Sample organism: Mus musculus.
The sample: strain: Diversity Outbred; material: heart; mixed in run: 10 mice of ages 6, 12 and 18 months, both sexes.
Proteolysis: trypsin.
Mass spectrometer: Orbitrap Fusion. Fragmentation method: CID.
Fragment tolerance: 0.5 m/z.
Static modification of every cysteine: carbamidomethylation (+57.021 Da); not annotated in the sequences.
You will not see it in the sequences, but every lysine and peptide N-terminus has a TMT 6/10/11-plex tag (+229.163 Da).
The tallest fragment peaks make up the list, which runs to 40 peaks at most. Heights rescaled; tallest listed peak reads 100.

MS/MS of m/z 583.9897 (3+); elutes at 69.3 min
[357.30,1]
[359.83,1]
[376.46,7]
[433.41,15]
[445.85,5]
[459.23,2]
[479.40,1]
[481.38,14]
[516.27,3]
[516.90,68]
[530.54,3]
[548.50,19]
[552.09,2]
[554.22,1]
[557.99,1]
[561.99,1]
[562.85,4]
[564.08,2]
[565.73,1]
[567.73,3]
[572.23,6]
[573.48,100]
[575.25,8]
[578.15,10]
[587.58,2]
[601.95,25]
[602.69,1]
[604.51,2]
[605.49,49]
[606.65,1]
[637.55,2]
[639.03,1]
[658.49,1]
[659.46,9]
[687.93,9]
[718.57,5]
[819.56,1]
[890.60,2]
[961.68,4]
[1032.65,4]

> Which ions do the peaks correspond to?
mz,ion
376.46,y1
433.41,y2
548.50,y3
605.49,y4
718.57,y5
890.60,b6
445.85,b6²⁺
961.68,b7
481.38,b7²⁺
1032.65,b8
516.90,b8²⁺
573.48,b9²⁺
601.95,b10²⁺
659.46,b11²⁺
687.93,b12²⁺
530.54,y3-H2O
578.15,p-H2O³⁺
606.65,y4 13C

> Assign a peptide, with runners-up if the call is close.
  QQEGFAAALGDGK	0.99